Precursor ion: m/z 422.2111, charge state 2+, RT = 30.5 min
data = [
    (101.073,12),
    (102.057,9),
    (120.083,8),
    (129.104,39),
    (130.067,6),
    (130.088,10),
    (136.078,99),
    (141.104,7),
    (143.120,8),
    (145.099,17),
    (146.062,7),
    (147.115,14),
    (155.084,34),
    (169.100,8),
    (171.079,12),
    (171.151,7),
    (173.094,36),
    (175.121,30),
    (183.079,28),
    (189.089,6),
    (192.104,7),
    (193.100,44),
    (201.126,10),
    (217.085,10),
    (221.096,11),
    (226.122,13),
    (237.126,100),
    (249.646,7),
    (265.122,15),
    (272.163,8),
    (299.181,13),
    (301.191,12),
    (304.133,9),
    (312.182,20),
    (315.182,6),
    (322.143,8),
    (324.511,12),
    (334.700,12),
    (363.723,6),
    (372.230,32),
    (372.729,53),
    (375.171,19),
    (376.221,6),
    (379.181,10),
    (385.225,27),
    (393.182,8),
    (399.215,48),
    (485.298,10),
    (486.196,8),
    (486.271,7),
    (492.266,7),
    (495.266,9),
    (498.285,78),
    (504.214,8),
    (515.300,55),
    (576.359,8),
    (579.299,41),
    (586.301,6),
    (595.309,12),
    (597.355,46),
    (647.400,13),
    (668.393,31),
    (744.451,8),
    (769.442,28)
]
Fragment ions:
175.121 → y1+
379.181 → y3+
492.266 → y4+
579.299 → y5+
265.122 → b2+
315.182 → y3-CH4SO+
515.300 → y5-CH4SO+
237.126 → a2+
136.078 → immonium Y
Match: TYSLGM(ox)R
Match confidence: firm
Mods: oxidation on M6
Molecular formula: C35H58N10O12S
Precursor mass error: +14.2 ppm
Share of listed intensity explained: 28%
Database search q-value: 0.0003
Measured neutral mass: 842.408 Da
Likely co-fragmented peptide: VPAFKPGK, 2+, precursor 422.26. Ions: y1+ 147.115, y3+ 301.191, y5+ 576.359, y6+ 647.400, y7+ 744.451

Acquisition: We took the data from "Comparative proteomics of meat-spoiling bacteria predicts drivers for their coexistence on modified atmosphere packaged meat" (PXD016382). Sample conditions: material: bacterial cells; medium: meat simulation medium; time: exponential growth phase. The proteins underwent trypsin digestion. Fragmentation was carried out by HCD, with Q Exactive HF-X as the instrument.